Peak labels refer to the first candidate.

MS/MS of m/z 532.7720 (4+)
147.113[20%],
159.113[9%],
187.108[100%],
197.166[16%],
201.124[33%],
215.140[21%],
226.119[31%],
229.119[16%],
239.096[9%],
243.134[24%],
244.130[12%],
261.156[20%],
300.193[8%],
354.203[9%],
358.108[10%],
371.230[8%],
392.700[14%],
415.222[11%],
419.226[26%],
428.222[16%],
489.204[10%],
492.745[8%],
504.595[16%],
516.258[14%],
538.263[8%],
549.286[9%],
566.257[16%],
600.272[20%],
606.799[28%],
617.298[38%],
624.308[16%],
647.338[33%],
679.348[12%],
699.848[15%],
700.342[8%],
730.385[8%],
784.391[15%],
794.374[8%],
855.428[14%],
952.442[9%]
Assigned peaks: 147.113 = y1 | 201.124 = internal DL-CO | 215.140 = internal LE-CO | 229.119 = internal DL | 243.134 = internal LE | 244.130 = y2-NH3 | 261.156 = y2 | 300.193 = internal LK[+58.0055] | 354.203 = b3-NH3 | 371.230 = b3 | 392.700 = y7^2 | 415.222 = internal DLK[+58.0055] | 419.226 = y4 | 428.222 = y8^2 | 489.204 = internal LEMD | 492.745 = y9^2 | 504.595 = y13^3 | 516.258 = b8^2 | 549.286 = y10^2 | 600.272 = b5-NH3 | 606.799 = y11^2 | 617.298 = b5 | 647.338 = y6 | 699.848 = y12^2 | 730.385 = b6 | 784.391 = y7 | 855.428 = y8
Candidate peptides:
- KLEMDLK[+58.0055]DLEAHIDSANK: favoured, 75%
- other: outside chance, 25%
Observed mass: 2127.059 Da

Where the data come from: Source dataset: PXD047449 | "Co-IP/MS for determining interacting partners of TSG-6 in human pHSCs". The sample is from Homo sapiens. Conditions of this sample: material: primary hepatic stellate cells; treatment: vehicle (PBS); time: 1 h; extract: anti-His tag co-immunoprecipitation. Protease for the digest: trypsin. MS2 spectra: HCD, acquired on Orbitrap Fusion.